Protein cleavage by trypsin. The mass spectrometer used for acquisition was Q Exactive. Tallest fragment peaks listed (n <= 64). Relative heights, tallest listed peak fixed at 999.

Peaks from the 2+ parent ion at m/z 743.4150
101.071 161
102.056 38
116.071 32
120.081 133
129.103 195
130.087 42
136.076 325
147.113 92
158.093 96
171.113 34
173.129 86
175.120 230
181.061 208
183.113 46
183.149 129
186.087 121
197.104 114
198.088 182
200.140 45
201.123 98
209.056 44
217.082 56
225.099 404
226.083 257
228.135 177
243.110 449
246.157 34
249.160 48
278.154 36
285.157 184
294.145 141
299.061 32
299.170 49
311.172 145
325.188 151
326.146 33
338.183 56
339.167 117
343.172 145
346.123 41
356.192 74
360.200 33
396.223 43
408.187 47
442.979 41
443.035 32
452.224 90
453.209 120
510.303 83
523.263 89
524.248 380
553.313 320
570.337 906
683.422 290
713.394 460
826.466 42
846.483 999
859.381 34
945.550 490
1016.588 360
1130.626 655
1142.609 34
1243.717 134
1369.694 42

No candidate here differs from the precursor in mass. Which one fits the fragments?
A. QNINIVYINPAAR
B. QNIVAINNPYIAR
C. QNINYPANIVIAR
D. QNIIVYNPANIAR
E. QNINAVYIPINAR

The answer is E. Looking at matched b and y ions, we get 7 for A, 6 for B, 7 for C, 6 for D and 12 for E.

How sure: confident, 99%
Peak identities:
m/z 846.483: y7
m/z 570.337: y5
m/z 1130.626: y10
m/z 945.550: y8
m/z 243.110: b2
m/z 225.099: b2-H2O
m/z 524.248: b5-NH3
m/z 1016.588: y9
m/z 136.076: immonium Y
m/z 553.313: y5-NH3
m/z 683.422: y6
m/z 226.083: b2-NH3
m/z 175.120: y1
m/z 285.157: NAV internal
m/z 228.135: NI internal
m/z 101.071: a1
m/z 325.188: PIN internal
m/z 343.172: y3-NH3
m/z 1243.717: y11
m/z 186.087: NA internal
m/z 453.209: b4-NH3
m/z 339.167: b3-NH3
m/z 158.093: y1-NH3
m/z 452.224: b4-H2O
m/z 523.263: b5-H2O
m/z 356.192: b3
m/z 338.183: b3-H2O
m/z 299.170: INA internal
m/z 200.140: NI-CO internal
m/z 396.223: PINA internal
m/z 171.113: AV internal
m/z 246.157: y2
m/z 360.200: y3